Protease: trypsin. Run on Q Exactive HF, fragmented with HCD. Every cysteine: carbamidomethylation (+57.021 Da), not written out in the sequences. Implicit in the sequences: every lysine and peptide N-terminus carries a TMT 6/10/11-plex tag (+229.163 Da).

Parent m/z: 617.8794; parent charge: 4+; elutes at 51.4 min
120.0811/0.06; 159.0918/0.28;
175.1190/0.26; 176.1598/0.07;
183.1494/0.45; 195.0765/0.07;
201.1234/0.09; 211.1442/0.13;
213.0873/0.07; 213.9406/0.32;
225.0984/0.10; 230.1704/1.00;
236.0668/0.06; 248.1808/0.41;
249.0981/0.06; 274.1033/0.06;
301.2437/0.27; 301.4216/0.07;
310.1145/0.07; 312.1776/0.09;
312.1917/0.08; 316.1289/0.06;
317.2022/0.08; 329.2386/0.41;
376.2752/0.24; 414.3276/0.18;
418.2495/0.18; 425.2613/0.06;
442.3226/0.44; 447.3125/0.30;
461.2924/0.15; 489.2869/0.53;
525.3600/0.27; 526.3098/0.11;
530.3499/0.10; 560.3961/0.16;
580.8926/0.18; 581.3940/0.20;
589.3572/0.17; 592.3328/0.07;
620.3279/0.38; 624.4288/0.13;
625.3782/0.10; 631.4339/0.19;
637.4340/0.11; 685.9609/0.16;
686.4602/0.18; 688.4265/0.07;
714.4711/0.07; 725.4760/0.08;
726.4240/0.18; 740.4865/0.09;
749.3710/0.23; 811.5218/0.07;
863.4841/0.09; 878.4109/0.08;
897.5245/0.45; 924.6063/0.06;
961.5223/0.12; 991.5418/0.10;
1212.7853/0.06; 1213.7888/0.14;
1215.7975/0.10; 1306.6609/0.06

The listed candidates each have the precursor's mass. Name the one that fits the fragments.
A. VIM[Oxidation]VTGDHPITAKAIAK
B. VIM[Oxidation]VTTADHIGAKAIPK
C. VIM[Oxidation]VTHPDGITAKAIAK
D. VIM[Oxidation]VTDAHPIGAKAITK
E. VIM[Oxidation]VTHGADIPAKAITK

A (VIM[Oxidation]VTGDHPITAKAIAK).

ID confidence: 99%
Matched peaks: [(230.1704, "intact tag"), (897.5245, "b7-CH4SO"), (442.3226, "b2"), (329.2386, "b1"), (447.3125, "y2"), (525.3600, "b3-CH4SO"), (301.2437, "a1"), (376.2752, "y1"), (581.3940, "y7++ isotope"), (631.4339, "y4"), (414.3276, "a2"), (580.8926, "y7++"), (686.4602, "y9++ isotope"), (589.3572, "b3"), (685.9609, "y9++"), (560.3961, "y3"), (624.4288, "b4-CH4SO"), (961.5223, "b7"), (637.4340, "y8++"), (530.3499, "internal-TAK"), (740.4865, "internal-PITAK"), (725.4760, "b5-CH4SO"), (312.1917, "internal-PIT"), (811.5218, "internal-PITAKA"), (310.1145, "internal-GDH"), (688.4265, "b4"), (274.1033, "internal-TGD")]
Probably mixed in: STAMEETAIWEQHTVTLHR (4+, m/z 618.07): y1 175.1190, y2 312.1776, b2 418.2495, y3 425.2613, b3 489.2869, y4 526.3098, b4 620.3279, y5 625.3782, y6 726.4240, b5 749.3710, y7 863.4841, b6 878.4109, y8 991.5418, y10 1306.6609